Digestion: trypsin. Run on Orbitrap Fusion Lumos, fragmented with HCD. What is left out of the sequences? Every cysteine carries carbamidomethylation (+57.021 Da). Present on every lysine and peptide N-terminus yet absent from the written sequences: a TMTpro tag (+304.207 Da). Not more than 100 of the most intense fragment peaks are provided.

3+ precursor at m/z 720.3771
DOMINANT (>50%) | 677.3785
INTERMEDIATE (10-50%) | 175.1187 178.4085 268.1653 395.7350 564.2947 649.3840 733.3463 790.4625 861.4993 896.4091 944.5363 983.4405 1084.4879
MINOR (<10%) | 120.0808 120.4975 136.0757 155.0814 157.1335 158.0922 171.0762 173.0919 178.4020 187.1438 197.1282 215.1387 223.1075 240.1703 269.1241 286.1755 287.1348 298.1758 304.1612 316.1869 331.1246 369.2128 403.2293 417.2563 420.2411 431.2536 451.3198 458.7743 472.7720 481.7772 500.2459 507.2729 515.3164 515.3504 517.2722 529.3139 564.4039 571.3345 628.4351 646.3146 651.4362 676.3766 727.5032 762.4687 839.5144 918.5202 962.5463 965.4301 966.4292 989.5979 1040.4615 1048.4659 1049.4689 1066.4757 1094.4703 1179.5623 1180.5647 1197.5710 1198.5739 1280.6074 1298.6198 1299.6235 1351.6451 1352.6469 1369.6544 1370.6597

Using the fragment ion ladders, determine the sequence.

Precursor: m/z 720.3771; charge: 3+; neutral mass: 2158.109 Da.

y series, C-terminal end first, starting from the mass of water plus a proton (19.018):
y1 175.1187: +156.1009 = R
y2 304.1612: +129.0425 = E
y3 403.2293: +99.0681 = V
y4 517.2722: +114.0429 = N
y5 646.3146: +129.0424 = E
y6 733.3463: +87.0317 = S
y7 896.4091: +163.0628 = Y
y8 983.4405: +87.0314 = S
y9 1084.4879: +101.0474 = T
y10 1197.5710: +113.0831 = L/I
y11 1298.6198: +101.0488 = T
y12 1369.6544: +71.0346 = A
From the end of the y ladder to the whole peptide (MH+): 789.46 = a gap, not read here

Beginning at a proton (1.007), read the b ions from the N-terminus:
b1 420.2411: +419.2338 = D with the terminal +304.21
b2 507.2729: +87.0318 = S
b3 564.2947: +57.0218 = G
b4 677.3785: +113.0838 = L/I
b5 790.4625: +113.0840 = L/I
b6 861.4993: +71.0368 = A
b7 962.5463: +101.0470 = T

It matches DSGIIATLTSYSENVER, which is 2158.108 Da by calculation. Note that the steps do not separate L from I.

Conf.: very strong
Assignments:
677.38 → b4
1084.49 → y9
983.44 → y8
564.29 → b3
790.46 → b5
733.35 → y6
896.41 → y7
944.54 → b7-H2O
861.50 → b6
175.12 → y1
649.38 → a4
268.17 → internal IAT-H2O
517.27 → y4
1198.57 → y10 isotope
1197.57 → y10
1299.62 → y11 isotope
1298.62 → y11
962.55 → b7
187.14 → internal TL-CO
646.31 → y5
136.08 → imm(Y)
1370.66 → y12 isotope
304.16 → y2
420.24 → b1
1369.65 → y12
1066.48 → y9-H2O
215.14 → internal TL
1352.65 → y12-H2O isotope
298.18 → internal TLT-H2O
403.23 → y3
155.08 → internal AT-H2O
1180.56 → y10-H2O isotope
173.09 → internal AT
331.12 → internal SEN
1280.61 → y11-H2O
1351.65 → y12-H2O
1179.56 → y10-H2O
500.25 → y4-NH3
287.13 → y2-NH3
197.13 → internal TL-H2O
507.27 → b2
286.18 → internal IAT
762.47 → a5
316.19 → internal TLT
158.09 → y1-NH3
965.43 → y8-H2O